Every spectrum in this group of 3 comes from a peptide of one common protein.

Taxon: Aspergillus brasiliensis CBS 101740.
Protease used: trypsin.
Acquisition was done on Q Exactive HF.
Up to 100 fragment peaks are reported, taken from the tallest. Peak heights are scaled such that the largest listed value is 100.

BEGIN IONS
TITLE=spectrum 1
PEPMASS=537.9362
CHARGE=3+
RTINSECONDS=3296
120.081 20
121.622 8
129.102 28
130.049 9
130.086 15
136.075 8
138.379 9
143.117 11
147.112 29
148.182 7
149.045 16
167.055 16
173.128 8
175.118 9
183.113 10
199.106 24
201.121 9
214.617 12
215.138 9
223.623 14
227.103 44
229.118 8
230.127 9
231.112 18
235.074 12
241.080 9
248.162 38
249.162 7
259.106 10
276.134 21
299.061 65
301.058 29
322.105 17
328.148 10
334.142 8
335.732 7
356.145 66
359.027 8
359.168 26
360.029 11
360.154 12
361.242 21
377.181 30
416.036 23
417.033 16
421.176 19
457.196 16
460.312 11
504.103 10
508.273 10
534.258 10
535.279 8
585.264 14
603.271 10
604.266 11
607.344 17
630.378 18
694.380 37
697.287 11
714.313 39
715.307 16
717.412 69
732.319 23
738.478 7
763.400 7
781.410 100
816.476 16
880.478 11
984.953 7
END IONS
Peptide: QFTPEEVSSM(ox)VLTK
Probability correct: 99%
Ions assigned:
* 147.112 = y1
* 248.162 = y2
* 361.242 = y3
* 460.312 = y4
* 607.344 = y5
* 694.380 = y6
* 781.410 = y7
* 880.478 = y8
* 276.134 = b2
* 377.181 = b3
* 603.271 = b5
* 732.319 = b6
* 129.102 = y1-H2O
* 130.086 = y1-NH3
* 630.378 = y6-CH4SO
* 717.412 = y7-CH4SO
* 763.400 = y7-H2O
* 816.476 = y8-CH4SO
* 259.106 = b2-NH3
* 359.168 = b3-H2O
* 360.154 = b3-NH3
* 585.264 = b5-H2O
* 714.313 = b6-H2O
* 322.105 = SSM(ox) internal
* 328.148 = TPE internal
* 334.142 = SM(ox)V internal
* 356.145 = PEE internal
* 421.176 = VSSM(ox) internal
* 120.081 = immonium F

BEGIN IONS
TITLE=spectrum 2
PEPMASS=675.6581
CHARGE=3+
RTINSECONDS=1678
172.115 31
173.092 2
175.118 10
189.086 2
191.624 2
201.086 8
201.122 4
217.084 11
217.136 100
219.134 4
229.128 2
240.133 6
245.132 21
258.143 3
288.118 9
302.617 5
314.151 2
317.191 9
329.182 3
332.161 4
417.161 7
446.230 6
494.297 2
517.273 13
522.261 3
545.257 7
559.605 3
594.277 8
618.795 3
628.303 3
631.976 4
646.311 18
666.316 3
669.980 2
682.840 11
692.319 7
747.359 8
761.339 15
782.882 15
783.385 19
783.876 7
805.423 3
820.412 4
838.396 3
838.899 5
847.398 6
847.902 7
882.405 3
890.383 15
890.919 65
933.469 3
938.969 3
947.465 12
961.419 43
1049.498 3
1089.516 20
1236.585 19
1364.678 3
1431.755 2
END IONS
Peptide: MLSEAEKFKAEDEAEAAR
Probability correct: 99%
Ions assigned:
* 175.118 = y1
* 317.191 = y3
* 446.230 = y4
* 517.273 = y5
* 646.311 = y6
* 761.339 = y7
* 890.383 = y8
* 961.419 = y9
* 1089.516 = y10
* 545.257 = y10++
* 1236.585 = y11
* 618.795 = y11++
* 1364.678 = y12
* 682.840 = y12++
* 747.359 = y13++
* 782.882 = y14++
* 847.398 = y15++
* 890.919 = y16++
* 594.277 = y16+++
* 947.465 = y17++
* 631.976 = y17+++
* 245.132 = b2
* 332.161 = b3
* 229.128 = y2-NH3
* 628.303 = y6-H2O
* 838.396 = y15-H2O++
* 838.899 = y15-NH3++
* 882.405 = y16-NH3++
* 314.151 = b3-H2O
* 217.136 = a2
* 669.980 = precursor-NH3+++
* 173.092 = EA-CO internal
* 201.086 = EA internal
* 201.122 = LS internal
* 240.133 = EK-H2O internal
* 258.143 = EK internal
* 288.118 = SEA internal
* 329.182 = AEK internal
* 417.161 = SEAE internal
* 783.385 = y14++ isotope
* 847.902 = y15++ isotope

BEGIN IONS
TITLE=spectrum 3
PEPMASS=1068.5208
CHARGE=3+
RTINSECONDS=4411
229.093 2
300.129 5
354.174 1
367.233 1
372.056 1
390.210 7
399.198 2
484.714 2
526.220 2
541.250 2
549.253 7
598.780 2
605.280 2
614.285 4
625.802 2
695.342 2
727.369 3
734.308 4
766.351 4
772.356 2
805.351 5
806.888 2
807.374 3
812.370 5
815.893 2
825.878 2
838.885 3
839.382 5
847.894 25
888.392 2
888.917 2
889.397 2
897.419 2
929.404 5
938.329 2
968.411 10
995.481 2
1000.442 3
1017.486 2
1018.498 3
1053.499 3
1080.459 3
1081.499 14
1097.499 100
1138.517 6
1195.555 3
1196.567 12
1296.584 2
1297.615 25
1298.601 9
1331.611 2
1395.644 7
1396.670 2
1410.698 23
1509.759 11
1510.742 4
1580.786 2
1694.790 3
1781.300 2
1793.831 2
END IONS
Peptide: M(ox)RETAEAYLGGTVNNAVITVPAYFNDSQR
Probability correct: 99%
Ions assigned:
* 390.210 = y3
* 766.351 = y6
* 929.404 = y7
* 1000.442 = y8
* 1097.499 = y9
* 549.253 = y9++
* 1196.567 = y10
* 598.780 = y10++
* 1297.615 = y11
* 1410.698 = y12
* 1509.759 = y13
* 1580.786 = y14
* 605.280 = b5
* 734.308 = b6
* 805.351 = b7
* 968.411 = b8
* 484.714 = b8++
* 1081.499 = b9
* 541.250 = b9++
* 1138.517 = b10
* 1195.555 = b11
* 1296.584 = b12
* 1395.644 = b13
* 812.370 = b15++
* 1694.790 = b16
* 847.894 = b16++
* 1793.831 = b17
* 897.419 = b17++
* 1080.459 = y9-NH3
* 1053.499 = y20-NH3++
* 838.885 = b16-H2O++
* 839.382 = b16-NH3++
* 888.917 = b17-NH3++
* 995.481 = b19-H2O++
* 229.093 = NN internal
* 300.129 = NNA internal
* 399.198 = VNNA internal

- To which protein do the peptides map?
  Endoplasmic reticulum chaperone BIP (ASPBRDRAFT_54786, A0A1L9UND1).

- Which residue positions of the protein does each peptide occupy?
  QFTPEEVSSMVLTK (111-124), MRETAEAYLGGTVNNAVITVPAYFNDSQR (125-153), MLSEAEKFKAEDEAEAAR (516-533).

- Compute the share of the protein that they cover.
  Sequence coverage: 61/637 residues, 10%.